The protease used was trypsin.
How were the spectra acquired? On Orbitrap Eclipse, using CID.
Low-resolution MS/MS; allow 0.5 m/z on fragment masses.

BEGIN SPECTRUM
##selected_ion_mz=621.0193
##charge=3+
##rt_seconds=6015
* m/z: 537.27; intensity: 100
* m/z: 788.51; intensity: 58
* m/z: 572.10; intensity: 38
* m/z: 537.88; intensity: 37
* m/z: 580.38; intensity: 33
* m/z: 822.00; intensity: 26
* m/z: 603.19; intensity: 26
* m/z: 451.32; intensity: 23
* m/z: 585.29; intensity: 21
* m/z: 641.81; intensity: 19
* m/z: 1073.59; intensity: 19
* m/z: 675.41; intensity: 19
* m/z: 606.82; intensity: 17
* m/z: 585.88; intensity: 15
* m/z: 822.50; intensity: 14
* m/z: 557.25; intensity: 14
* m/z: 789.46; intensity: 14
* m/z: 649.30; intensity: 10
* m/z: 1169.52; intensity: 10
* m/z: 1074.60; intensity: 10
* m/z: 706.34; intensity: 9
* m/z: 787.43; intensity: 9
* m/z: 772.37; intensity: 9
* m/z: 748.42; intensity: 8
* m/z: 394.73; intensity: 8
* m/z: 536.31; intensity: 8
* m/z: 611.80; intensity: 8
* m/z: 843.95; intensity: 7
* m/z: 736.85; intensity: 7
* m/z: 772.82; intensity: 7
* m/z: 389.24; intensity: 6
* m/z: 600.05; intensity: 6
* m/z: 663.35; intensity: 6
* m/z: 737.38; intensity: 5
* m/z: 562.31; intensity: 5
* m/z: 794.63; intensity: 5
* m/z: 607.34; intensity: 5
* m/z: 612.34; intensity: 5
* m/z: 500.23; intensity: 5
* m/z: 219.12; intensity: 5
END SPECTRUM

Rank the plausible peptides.
(tmtpro)-AADLLPDIVLM(ox)DVR (confidence 99%)

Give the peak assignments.
y3: 389.24
y4: 536.31
y5: 649.30
y6: 748.42
y9: 1073.59
y9(2+): 537.27
b3: 562.31
b4: 675.41
b5: 788.51
b5(2+): 394.73
b8(2+): 557.25
b9(2+): 606.82
b10(2+): 663.35
b11(2+): 736.85
b12(2+): 794.63
b13(2+): 843.95
y10-17(2+) or y10-18(2+): 585.29
b5 isotope: 789.46
y9 isotope: 1074.60

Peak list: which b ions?
b3, b4, b5, b8, b9, b10, b11, b12 and b13.